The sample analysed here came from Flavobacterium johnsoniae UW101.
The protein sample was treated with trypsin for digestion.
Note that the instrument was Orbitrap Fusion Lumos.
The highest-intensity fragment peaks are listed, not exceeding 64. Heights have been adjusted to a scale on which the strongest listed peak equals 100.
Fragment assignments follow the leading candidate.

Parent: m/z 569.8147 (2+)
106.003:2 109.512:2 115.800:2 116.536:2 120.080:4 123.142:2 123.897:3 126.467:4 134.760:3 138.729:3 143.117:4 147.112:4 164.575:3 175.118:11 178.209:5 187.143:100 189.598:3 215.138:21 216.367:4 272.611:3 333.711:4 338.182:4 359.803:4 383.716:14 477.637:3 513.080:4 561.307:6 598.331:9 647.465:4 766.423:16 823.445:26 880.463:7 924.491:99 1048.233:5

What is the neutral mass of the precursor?
It is 1137.615 Da, since (m/z − 1.00728) × 2 gives that value.

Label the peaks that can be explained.
mz,ion
175.118,y1
338.182,y2
598.331,y4
766.423,y6
383.716,y6++
823.445,y7
924.491,y8
215.138,b2
187.143,a2
561.307,parent-NH3++
120.080,imm. F

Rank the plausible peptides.
TITGPAFIYR 99%

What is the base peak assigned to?
The ion observed at m/z 187.143 is a2. It represents the first 2 residues (TI), charge 1+, minus CO.